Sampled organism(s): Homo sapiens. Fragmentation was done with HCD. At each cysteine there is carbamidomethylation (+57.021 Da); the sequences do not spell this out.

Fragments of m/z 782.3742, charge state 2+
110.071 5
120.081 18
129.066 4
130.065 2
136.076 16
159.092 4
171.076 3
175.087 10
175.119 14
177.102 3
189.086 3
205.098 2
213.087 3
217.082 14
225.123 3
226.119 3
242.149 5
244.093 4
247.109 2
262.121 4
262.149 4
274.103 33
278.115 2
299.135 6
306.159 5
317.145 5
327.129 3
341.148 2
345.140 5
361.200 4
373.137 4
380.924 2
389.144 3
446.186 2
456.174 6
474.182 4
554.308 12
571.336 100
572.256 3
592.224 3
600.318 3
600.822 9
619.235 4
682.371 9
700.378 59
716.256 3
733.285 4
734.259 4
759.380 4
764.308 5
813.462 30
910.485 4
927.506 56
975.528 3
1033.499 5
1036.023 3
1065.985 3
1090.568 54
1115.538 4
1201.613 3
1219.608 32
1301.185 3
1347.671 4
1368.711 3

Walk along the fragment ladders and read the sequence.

For the precursor at m/z 782.3742 in charge state 2+, the neutral mass is 1562.734 Da.

Series: y; read from: C-terminus; start: water plus a proton (19.018):
y1 175.119: +156.101 = R
y2 361.200: +186.081 = W
y4 571.336: +210.136 = a gap that could be L/I + P
y5 700.378: +129.042 = E
y6 813.462: +113.084 = L/I
y7 927.506: +114.044 = N
y8 1090.568: +163.062 = Y
y9 1219.608: +129.040 = E
y? 1347.671: +128.063 = a gap that could be Q, or A + G
MH+ - last y ion: 216.07 = a gap that could be D + T, or E + S

b fragments, read from the N-terminus, starting with one proton (1.007):
b2 217.082: +216.075 = a gap that could be D + T, or E + S
b3 274.103: +57.021 = G
b4 345.140: +71.037 = A
b5 474.182: +129.042 = E

Reading, N- to C-terminus: [gap 216.075]GAEYNLE[gap 210.136]WR (unresolved stretches are given as masses). Mass does not tell L from I, so L stands for either.

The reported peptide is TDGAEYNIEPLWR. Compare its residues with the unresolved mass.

TD accounts for the 216.075 gap (calc. 216.075).
PL accounts for the 210.136 gap (calc. 210.137).
Peptide mass: 1562.737 Da (calculated).

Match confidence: 99%
Interpreted peaks: 175.119 = y1, 361.200 = y2, 571.336 = y4, 700.378 = y5, 813.462 = y6, 927.506 = y7, 1090.568 = y8, 1219.608 = y9, 1347.671 = y11, 217.082 = b2, 274.103 = b3, 345.140 = b4, 474.182 = b5, 554.308 = y4-NH3, 682.371 = y5-H2O, 910.485 = y7-NH3, 327.129 = b4-H2O, 456.174 = b5-H2O, 619.235 = b6-H2O, 733.285 = b7-H2O, 734.259 = b7-NH3, 189.086 = a2, 317.145 = a4, 446.186 = a5, 129.066 = internal GA, 244.093 = internal DGA, 278.115 = internal YN, 373.137 = internal DGAE, 136.076 = imm. Y, 159.092 = imm. W